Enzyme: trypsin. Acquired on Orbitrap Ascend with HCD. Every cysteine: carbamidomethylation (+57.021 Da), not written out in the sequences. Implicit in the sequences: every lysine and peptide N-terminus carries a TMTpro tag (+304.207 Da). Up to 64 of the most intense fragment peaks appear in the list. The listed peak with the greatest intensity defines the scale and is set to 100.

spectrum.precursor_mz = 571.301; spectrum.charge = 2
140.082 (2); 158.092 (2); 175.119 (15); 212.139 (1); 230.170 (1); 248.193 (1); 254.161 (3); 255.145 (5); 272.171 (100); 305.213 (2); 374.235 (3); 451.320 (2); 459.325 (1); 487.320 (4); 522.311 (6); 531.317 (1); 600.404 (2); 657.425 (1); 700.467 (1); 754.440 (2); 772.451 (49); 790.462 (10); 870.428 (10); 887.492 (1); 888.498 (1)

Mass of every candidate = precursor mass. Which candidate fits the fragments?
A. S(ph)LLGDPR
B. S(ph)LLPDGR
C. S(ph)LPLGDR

A, sequence S(ph)LLGDPR. Per candidate, the matched b and y ions number 3 for A, 1 for B and 1 for C.

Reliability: confident
What each peak is:
- 175.119: y(1)+
- 272.171: y(2)+
- 870.428: b(5)+
- 158.092: y(1)-NH3+
- 254.161: y(2)-H2O+
- 255.145: y(2)-NH3+
- 487.320: b(2)-H3PO4+
- 600.404: b(3)-H3PO4+
- 657.425: b(4)-H3PO4+
- 772.451: b(5)-H3PO4+
- 522.311: parent-H3PO4++
- 305.213: intact tag